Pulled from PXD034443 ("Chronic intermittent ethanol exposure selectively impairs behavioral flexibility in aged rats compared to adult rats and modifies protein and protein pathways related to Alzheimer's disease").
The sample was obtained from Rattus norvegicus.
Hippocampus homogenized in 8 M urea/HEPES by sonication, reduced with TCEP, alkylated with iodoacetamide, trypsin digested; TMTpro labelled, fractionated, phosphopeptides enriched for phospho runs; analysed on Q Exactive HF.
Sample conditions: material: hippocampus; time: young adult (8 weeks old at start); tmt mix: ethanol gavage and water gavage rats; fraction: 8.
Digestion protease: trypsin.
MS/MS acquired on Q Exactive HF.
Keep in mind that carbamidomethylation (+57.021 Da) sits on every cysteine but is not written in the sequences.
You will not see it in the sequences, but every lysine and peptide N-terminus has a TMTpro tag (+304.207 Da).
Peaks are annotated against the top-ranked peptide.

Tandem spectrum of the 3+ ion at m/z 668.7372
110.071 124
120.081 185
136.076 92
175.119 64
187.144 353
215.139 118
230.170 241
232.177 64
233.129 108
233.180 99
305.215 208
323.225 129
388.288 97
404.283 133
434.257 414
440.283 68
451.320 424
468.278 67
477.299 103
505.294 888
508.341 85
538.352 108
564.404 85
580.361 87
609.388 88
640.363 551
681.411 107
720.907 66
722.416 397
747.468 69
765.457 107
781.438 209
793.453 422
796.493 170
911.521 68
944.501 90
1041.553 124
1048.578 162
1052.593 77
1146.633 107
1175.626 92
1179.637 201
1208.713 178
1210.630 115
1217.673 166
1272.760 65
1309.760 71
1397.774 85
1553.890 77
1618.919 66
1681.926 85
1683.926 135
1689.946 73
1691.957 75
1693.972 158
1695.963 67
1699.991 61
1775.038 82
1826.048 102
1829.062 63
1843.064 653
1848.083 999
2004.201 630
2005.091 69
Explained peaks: 305.215: cleaved tag; 434.257: b_1; 451.320: y_1; 564.404: y_2; 720.907: b_7^2; 796.493: y_4; 911.521: y_5; 1208.713: b_5; 1309.760: b_6; 1553.890: b_8; 2004.201: parent
Ranked matches:
  ENLKDTMIK (prob. 90%)
PTMs: only the fixed ones | Theoretical neutral mass: 2003.1907 Da | Mass error: -0.5 ppm | Matched intensity: 21% | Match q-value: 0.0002 | From protein: CD151 antigen (Cd151, Q9QZA6) | Observed mass: 2003.190 Da